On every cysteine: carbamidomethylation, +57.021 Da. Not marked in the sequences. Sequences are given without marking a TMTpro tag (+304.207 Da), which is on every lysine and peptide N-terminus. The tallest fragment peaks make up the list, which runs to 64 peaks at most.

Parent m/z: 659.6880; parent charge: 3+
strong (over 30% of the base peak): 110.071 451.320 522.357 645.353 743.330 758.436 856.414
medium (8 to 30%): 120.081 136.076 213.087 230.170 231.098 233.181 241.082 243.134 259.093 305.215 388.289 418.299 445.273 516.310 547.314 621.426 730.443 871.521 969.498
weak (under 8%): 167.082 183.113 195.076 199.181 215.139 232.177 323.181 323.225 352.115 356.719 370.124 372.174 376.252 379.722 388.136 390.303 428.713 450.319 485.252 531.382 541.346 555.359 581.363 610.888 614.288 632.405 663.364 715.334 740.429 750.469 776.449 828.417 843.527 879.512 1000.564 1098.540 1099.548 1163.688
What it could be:
1. AS(ph)AELIEEEVAK	99%
Chemical formula: C71[13C]14H144N15[15N]4O31P | Theoretical neutral mass: 1976.0364 Da | Cleavages seen: 10 of 11 | From protein: Histidine--tRNA ligase, cytoplasmic (HARS1, P12081) | Measured neutral mass: 1976.042 Da
Fragment assignments:
  215.139 internal-EL-CO
  231.098 internal-EE-CO
  241.082 internal-EE-H2O
  243.134 internal-EL
  259.093 internal-EE
  305.215 tag ion
  370.124 internal-EEE-H2O
  372.174 internal-IEE
  376.252 b1
  388.136 internal-EEE
  445.273 b2-H3PO4
  451.320 y1
  516.310 b3-H3PO4
  522.357 y2
  614.288 b3
  621.426 y3
  645.353 b4-H3PO4
  715.334 a4
  743.330 b4
  750.469 y4
  758.436 b5-H3PO4
  828.417 a5
  856.414 b5
  871.521 b6-H3PO4
  879.512 y5
  969.498 b6
  1000.564 b7-H3PO4
  1098.540 b7

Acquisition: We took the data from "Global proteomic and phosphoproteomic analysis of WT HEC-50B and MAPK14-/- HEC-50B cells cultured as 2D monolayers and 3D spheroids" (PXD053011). Organism(s): Homo sapiens. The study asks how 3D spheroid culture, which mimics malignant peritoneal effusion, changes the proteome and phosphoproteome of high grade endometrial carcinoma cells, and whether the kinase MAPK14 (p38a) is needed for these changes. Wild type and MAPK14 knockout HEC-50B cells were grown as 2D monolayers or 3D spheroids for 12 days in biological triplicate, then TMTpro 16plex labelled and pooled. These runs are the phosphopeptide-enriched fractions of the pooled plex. Sample conditions: strain: HEC-50B; material: cells; time: 12 days culture; extract: phosphopeptides (Fe-NTA enrichment); mixed conditions: wild type and MAPK14 knockout, 2D monolayer and 3D spheroid; fraction: 4. Digestion enzyme: trypsin. Instrument: Orbitrap Exploris 480, HCD.